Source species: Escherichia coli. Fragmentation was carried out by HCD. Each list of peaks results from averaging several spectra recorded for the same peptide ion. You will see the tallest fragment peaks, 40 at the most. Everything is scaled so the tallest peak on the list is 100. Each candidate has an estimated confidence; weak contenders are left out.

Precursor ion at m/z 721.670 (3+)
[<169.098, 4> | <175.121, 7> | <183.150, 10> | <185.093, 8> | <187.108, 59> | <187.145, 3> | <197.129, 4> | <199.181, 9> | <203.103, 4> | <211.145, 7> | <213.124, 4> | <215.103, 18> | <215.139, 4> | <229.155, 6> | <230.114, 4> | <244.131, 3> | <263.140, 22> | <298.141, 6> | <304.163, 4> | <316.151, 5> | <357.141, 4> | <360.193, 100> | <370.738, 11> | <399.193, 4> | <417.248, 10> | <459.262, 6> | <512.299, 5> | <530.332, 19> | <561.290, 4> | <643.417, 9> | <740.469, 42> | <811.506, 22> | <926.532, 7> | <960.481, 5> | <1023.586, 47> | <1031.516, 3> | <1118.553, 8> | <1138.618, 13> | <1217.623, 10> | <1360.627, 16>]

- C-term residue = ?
  Arginine [R].

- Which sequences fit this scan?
  1. DVTTGDTLC[+119.0041]DPDAPIILER (0.99)

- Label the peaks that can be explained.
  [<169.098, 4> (AP internal) | <175.121, 7> (y1) | <183.150, 10> (PI-CO internal) | <185.093, 8> (TT-H2O internal) | <187.108, 59> (a2) | <187.145, 3> (TL-CO internal) | <197.129, 4> (TL-H2O internal) | <199.181, 9> (?) | <203.103, 4> (TT internal) | <211.145, 7> (PI internal) | <213.124, 4> (?) | <215.103, 18> (b2) | <215.139, 4> (TL internal) | <229.155, 6> (?) | <230.114, 4> (?) | <244.131, 3> (?) | <263.140, 22> (?) | <298.141, 6> (b3-H2O) | <304.163, 4> (y2) | <316.151, 5> (b3) | <357.141, 4> (?) | <360.193, 100> (?) | <370.738, 11> (y6++) | <399.193, 4> (b4-H2O) | <417.248, 10> (y3) | <459.262, 6> (?) | <512.299, 5> (y9++) | <530.332, 19> (y4) | <561.290, 4> (?) | <643.417, 9> (y5) | <740.469, 42> (y6) | <811.506, 22> (y7) | <926.532, 7> (y8) | <960.481, 5> (?) | <1023.586, 47> (y9) | <1031.516, 3> (?) | <1118.553, 8> (?) | <1138.618, 13> (y10) | <1217.623, 10> (?) | <1360.627, 16> (y11)]

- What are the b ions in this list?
  b2 and b3.

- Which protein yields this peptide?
  Elongation factor G (fusA, P0A6M8), residues 390 to 408.

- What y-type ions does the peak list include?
  y1, y2, y3, y4, y5, y6, y7, y8, y9, y10 and y11.